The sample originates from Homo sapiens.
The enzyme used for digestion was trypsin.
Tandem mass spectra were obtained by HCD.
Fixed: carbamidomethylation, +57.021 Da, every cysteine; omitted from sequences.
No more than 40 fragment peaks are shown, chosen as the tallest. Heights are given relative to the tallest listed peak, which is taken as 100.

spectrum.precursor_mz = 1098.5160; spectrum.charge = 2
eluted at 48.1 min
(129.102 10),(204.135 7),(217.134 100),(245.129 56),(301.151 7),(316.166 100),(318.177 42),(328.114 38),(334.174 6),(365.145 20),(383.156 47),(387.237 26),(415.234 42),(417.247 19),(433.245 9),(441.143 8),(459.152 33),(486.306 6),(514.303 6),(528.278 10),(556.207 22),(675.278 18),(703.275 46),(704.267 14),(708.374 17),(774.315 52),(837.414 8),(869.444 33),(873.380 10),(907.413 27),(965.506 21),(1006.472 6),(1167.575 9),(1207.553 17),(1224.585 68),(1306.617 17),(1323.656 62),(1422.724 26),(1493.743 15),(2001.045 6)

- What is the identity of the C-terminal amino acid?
  K, that is, lysine.

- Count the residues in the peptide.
  20 residues long.

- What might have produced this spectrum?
  [Gln->pyro-Glu]-QESMPFAVVGSDKEYQVNGK (99%)

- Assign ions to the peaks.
  y2	204.135
y3	318.177
y4	417.247
y6	708.374
y7	837.414
y8	965.506
y10	1167.575
y11	1224.585
y12	1323.656
y13	1422.724
y14	1493.743
y16^2	869.444
b3	328.114
b4	459.152
b5	556.207
b6	703.275
b7	774.315
b8	873.380
y1-H2O	129.102
y3-NH3	301.151
y5-NH3	528.278
y11-NH3	1207.553
y12-NH3	1306.617
b4-H2O	441.143
a6	675.278
internal PF-CO	217.134
internal PF	245.129
internal PFA	316.166
internal PFAV	415.234
internal PFAVV	514.303

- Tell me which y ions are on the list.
  y2, y3, y4, y6, y7, y8, y10, y11, y12, y13, y14 and y16.